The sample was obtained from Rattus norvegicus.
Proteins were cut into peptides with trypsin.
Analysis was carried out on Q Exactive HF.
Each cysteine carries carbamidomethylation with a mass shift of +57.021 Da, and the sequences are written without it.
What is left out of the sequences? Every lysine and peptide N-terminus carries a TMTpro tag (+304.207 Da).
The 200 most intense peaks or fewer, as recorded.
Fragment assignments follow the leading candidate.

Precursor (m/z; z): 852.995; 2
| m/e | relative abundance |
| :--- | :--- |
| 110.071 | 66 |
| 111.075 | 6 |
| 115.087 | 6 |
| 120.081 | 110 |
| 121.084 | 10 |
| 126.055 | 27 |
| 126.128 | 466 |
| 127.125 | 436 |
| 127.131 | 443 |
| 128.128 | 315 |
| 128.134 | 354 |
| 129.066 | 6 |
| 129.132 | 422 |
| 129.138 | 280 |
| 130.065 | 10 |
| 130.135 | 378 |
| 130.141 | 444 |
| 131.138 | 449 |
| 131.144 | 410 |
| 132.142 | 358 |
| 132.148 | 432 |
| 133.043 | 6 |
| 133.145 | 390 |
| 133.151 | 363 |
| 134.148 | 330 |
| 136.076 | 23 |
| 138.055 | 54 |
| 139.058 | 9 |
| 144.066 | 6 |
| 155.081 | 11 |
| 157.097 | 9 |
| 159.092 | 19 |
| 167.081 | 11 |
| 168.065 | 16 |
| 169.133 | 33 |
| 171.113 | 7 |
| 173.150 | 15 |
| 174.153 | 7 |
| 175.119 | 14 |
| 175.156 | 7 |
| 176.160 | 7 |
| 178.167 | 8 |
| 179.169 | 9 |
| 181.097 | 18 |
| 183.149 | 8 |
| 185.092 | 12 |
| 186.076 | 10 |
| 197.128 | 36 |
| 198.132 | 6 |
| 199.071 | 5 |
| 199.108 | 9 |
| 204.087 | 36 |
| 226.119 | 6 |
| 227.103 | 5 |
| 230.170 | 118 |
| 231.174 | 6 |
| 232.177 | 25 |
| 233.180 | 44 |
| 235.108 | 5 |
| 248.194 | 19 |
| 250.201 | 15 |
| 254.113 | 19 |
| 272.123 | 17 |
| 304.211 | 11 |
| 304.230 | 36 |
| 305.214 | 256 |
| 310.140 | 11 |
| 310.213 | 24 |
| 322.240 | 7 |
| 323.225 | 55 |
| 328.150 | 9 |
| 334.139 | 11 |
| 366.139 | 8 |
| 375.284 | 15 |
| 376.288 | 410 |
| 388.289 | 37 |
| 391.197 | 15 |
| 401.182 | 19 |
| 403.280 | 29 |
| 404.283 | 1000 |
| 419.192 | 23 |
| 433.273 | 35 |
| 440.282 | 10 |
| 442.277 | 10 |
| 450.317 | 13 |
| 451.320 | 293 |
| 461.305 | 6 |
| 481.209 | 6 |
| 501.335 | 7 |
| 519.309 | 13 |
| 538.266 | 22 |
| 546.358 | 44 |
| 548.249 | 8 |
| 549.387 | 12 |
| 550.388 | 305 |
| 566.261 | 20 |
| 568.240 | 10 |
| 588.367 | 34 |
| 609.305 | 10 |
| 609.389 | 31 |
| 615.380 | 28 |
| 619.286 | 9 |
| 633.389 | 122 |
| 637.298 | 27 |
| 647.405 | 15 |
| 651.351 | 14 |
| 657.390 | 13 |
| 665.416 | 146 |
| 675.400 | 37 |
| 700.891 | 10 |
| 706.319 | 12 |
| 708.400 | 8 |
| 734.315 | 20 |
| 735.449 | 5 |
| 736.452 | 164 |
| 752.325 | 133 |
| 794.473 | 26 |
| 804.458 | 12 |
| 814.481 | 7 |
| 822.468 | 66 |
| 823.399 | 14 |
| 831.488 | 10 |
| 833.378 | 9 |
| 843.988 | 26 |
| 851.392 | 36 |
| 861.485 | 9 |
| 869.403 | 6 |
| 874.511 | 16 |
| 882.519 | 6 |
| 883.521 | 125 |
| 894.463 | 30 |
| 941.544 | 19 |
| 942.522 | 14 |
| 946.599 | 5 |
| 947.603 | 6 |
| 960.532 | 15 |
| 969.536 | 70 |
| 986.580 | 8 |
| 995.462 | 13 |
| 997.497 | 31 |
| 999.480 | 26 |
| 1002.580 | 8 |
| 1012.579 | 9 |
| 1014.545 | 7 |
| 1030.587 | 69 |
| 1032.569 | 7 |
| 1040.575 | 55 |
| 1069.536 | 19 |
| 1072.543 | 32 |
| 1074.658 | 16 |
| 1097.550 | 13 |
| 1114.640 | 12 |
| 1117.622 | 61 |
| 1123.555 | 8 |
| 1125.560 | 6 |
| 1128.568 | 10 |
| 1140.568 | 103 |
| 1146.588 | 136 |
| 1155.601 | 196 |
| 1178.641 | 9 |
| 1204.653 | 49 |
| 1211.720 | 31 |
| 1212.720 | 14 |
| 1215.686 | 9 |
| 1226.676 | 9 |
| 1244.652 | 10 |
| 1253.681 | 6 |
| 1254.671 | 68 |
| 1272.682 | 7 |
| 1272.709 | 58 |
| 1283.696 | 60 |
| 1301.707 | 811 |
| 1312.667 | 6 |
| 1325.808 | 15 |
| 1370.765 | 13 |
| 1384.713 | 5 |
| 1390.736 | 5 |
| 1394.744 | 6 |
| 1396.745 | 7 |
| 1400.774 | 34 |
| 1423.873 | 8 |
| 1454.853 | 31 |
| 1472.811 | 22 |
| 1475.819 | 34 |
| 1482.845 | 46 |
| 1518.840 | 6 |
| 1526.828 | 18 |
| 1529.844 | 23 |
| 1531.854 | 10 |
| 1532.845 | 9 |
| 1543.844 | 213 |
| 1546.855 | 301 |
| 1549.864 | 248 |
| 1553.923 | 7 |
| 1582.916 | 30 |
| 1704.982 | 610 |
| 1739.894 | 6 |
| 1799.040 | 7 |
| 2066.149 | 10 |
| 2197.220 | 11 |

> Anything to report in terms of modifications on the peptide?
No modification to report.

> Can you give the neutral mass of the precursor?
It is 1703.975 Da, since (m/z − 1.00728) × 2 gives that value.

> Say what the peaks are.
y1 (451.32) | y2 (550.39) | y3 (665.42) | y4 (736.45) | y5 (883.52) | y6 (1030.59) | y7 (1117.62) | y8 (1204.65) | y9 (1301.71) | y9(2+) (651.35) | b1 (404.28) | b2 (501.34) | b3 (588.37) | b4 (675.40) | b5 (822.47) | b6 (969.54) | b7 (1040.58) | b8 (1155.60) | b9 (1254.67) | y3-H2O (647.41) | y6-H2O (1012.58) | y9-H2O (1283.70) | b4-H2O (657.39) | b5-H2O (804.46) | a1 (376.29) | a5 (794.47) | a6 (941.54) | a9 (1226.68) | precursor-H2O(2+) (843.99) | precursor (1704.98) | internal PS-CO (157.10) | internal PS-H2O (167.08) | internal PS (185.09) | internal SF (235.11) | internal PSS-H2O (254.11) | internal PSS (272.12) | internal FAD (334.14) | internal PSSF (419.19) | internal FFAD (481.21) | internal PSSFF (566.26) | internal PSSFFA (637.30) | immonium F (120.08) | intact tag (305.21) | reporter ion (126.13) | reporter ion (127.13) | reporter ion (127.13) | reporter ion (128.13) | reporter ion (128.13) | reporter ion (129.13) | reporter ion (129.14) | reporter ion (130.14) | reporter ion (130.14) | reporter ion (131.14) | reporter ion (131.14) | reporter ion (132.14) | reporter ion (132.15) | reporter ion (133.15) | reporter ion (133.15) | reporter ion (134.15) | immonium F+i (121.08)

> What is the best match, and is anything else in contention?
VPSSFFADVK
Match probability: 0.99

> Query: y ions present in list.
y1, y2, y3, y4, y5, y6, y7, y8 and y9.

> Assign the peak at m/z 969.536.
Peak m/z 969.536 -> b6: the first 6 residues (VPSSFF), charge 1+.

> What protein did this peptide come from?
Receptor-type tyrosine-protein phosphatase N2 (Ptprn2, Q63475), residues 528 to 537.